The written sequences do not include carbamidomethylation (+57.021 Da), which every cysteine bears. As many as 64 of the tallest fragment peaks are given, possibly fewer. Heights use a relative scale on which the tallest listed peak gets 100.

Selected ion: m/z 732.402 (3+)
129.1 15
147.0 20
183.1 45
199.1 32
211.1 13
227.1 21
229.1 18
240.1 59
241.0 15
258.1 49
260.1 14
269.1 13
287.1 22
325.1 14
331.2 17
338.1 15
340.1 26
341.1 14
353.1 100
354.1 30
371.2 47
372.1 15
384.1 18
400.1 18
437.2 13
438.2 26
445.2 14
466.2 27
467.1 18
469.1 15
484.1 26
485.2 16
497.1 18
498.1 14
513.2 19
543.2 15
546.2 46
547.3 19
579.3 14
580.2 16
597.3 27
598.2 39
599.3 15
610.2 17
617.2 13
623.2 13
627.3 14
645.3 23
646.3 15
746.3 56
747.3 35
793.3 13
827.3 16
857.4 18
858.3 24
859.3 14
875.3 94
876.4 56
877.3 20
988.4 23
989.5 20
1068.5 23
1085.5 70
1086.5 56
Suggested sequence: EQLIIIDGNNPIETVTNAIK
Posterior probability: 99%
Modifications: none; Formula: C96H163N25O33; Calculated mass: 2194.1845 Da; Explained intensity: 63%; Backbone bonds with an ion: 14 of 19; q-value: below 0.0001; Protein: Adenylate kinase (adk, Q110C6); Position in protein: 165-184; Organism: Trichodesmium erythraeum; Measured neutral mass: 2194.184 Da; Stretches of unproven order: E1-Q2, I6-N10
Ion assignments: 147.0: y1 | 260.1: y2 | 331.2: y3 | 445.2: y4 | 546.2: y5 | 645.3: y6 | 746.3: y7 | 875.3: y8 | 438.2: y8++ | 988.4: y9 | 1085.5: y10 | 543.2: y10++ | 258.1: b2 | 371.2: b3 | 484.1: b4 | 597.3: b5 | 627.3: y6-H2O | 857.4: y8-H2O | 858.3: y8-NH3 | 1068.5: y10-NH3 | 240.1: b2-H2O | 353.1: b3-H2O | 466.2: b4-H2O | 579.3: b5-H2O | 580.2: b5-NH3 | 372.1: b3 isotope | 547.3: y5 isotope | 747.3: y7 isotope | 859.3: y8-NH3 isotope | 876.4: y8 isotope | 1086.5: y10 isotope

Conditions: Sample organism: Trichodesmium erythraeum IMS101. The sample: strain: IMS101. The sample was digested using trypsin. Instrument of acquisition: Orbitrap Fusion. Fragment m/z values are accurate only to about 0.5.